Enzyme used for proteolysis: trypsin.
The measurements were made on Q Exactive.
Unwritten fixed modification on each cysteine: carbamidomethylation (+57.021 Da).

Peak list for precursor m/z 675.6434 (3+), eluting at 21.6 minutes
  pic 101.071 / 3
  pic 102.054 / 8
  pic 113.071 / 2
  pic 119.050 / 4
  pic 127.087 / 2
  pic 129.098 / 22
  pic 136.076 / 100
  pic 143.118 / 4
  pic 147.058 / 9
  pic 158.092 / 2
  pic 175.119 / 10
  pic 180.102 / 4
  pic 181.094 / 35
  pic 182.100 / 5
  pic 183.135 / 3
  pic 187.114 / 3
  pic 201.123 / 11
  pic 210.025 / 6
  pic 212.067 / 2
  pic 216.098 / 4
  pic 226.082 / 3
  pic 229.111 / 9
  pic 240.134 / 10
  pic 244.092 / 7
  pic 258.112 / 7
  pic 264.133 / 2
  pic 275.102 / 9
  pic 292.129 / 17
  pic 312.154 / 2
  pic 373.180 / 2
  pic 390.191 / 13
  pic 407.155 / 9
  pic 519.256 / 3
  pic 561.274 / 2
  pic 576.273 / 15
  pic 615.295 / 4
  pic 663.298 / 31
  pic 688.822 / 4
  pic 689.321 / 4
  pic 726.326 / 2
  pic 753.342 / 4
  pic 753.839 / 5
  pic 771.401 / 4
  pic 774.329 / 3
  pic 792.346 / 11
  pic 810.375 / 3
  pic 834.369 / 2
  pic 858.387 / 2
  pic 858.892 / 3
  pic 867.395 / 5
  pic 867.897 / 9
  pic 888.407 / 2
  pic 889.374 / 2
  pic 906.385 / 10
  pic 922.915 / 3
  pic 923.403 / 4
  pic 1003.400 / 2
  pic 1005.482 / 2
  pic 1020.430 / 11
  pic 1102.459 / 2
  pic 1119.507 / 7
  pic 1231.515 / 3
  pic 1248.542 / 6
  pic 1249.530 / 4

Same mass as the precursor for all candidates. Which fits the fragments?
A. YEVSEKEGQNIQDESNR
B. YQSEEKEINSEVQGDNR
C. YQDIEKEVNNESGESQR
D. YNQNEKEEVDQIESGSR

C - YQDIEKEVNNESGESQR. Totals of matched b and y ions: 1 for A, 3 for B, 16 for C and 5 for D.

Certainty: 99%
Labelled peaks: 101.07 [immonium Q] | 102.05 [immonium E] | 136.08 [immonium Y] | 158.09 [y1-17] | 175.12 [y1] | 216.10 [int(SQ)] | 244.09 [int(QD)] | 264.13 [a2] | 275.10 [b2-17] | 292.13 [b2] | 373.18 [y3-17] | 407.16 [b3] | 519.26 [y4] | 576.27 [y5] | 663.30 [y6] | 688.82 [y12^2] | 689.32 [y12^2+i] | 753.34 [y13^2] | 753.84 [b13^2] | 774.33 [y7-18] | 792.35 [y7] | 858.39 [y15-18^2] | 858.89 [y15-17^2] | 867.40 [y15^2] | 867.90 [y15^2+i] | 888.41 [b7-18] | 889.37 [y8-17] | 906.39 [y8] | 922.92 [y16-17^2] | 1003.40 [y9-17] | 1005.48 [b8] | 1020.43 [y9] | 1102.46 [y10-17] | 1119.51 [y10] | 1231.52 [y11-17] | 1248.54 [y11]